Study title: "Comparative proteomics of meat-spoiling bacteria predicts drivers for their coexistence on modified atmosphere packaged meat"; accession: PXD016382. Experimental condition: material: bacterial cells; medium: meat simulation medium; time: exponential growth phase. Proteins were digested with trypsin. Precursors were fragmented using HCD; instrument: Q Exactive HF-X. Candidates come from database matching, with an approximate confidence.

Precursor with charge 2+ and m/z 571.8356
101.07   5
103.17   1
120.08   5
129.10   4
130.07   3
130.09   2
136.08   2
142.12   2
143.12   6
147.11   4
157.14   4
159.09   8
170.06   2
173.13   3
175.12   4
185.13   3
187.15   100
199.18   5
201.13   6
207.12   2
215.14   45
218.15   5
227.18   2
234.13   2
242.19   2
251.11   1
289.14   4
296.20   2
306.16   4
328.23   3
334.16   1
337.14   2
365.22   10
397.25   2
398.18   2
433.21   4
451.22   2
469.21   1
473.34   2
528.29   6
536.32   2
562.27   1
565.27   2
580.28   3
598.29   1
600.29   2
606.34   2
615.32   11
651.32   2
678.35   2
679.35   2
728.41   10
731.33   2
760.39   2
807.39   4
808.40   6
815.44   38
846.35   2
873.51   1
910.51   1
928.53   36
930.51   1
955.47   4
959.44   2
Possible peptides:
  TLISLSYFAK (0.99)
Calculated monoisotopic mass: 1141.6383 Da
Precursor error: +16.0 ppm
Explained intensity: 74%
Cleavages seen: 8 of 9
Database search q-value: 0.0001
Measured neutral mass: 1141.657 Da
Explained peaks: 120.08: imm(F), 129.10: y1-H2O, 130.09: y1-NH3, 136.08: imm(Y), 147.11: y1, 187.15: a2, 199.18: internal-LI-CO, 201.13: y2-NH3, 215.14: b2, 218.15: y2, 227.18: internal-LI, 251.11: internal-SY, 328.23: b3, 365.22: y3, 397.25: b4-H2O, 398.18: internal-SYF, 451.22: internal-SLSY, 469.21: internal-SYFA, 528.29: y4, 598.29: y5-NH3, 615.32: y5, 728.41: y6, 815.44: y7, 910.51: y8-H2O, 928.53: y8